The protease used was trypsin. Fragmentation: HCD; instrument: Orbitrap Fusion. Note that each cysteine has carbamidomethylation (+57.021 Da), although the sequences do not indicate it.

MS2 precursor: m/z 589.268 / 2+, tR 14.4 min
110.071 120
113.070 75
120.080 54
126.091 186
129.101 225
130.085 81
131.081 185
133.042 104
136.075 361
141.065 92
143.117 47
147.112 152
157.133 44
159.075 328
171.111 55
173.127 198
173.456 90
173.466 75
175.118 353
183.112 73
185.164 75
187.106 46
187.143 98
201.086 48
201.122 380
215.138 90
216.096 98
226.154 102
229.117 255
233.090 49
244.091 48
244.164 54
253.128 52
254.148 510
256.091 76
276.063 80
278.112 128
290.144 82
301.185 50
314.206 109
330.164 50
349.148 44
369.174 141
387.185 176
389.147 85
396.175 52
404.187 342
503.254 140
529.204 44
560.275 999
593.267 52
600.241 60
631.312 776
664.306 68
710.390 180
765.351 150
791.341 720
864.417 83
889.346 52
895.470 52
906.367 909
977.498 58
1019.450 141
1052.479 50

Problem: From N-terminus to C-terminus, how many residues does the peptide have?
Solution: 11 residues.

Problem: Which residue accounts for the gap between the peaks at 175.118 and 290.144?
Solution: The gap amounts to 115.026; the matching residue is aspartate (D) at residue mass 115.027.

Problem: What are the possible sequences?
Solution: GTLDCAGVNDR 0.99

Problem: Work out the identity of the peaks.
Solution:
mz,ion
131.081,a2
133.042,immonium C(cam)
141.065,b2-H2O
159.075,b2
175.118,y1
187.143,internal TL-CO
201.122,internal LD-CO
215.138,internal TL
229.117,internal LD
244.164,a3
254.148,b3-H2O
276.063,internal DC
290.144,y2
330.164,internal TLD
369.174,b4-H2O
387.185,b4
389.147,internal LDC
396.175,y7++
404.187,y3
503.254,y4
529.204,b5-H2O
560.275,y5
600.241,b6-H2O
631.312,y6
791.341,y7
889.346,y8-NH3
906.367,y8
1019.450,y9